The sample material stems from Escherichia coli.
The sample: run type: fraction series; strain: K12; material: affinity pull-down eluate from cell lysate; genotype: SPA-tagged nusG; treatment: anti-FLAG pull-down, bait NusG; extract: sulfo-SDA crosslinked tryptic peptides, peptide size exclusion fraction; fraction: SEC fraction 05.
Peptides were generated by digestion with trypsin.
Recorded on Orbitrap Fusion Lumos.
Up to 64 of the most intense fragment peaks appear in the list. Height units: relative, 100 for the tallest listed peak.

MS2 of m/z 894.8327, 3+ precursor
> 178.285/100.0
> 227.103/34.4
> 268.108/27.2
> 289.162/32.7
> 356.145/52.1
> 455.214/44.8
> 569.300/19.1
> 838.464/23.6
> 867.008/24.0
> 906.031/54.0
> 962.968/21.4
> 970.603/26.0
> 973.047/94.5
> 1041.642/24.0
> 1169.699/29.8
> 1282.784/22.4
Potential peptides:
- GLPEEVIPDLAEHLQAGIVVLGTVGR: 0.60
- another sequence or form: 0.40
Fragment ions: y19^2+ (973.047); PEE internal (356.145); PEEV internal (455.214); y12 (1169.699); y10 (970.603); y17^2+ (867.008); y11 (1041.642); y13 (1282.784)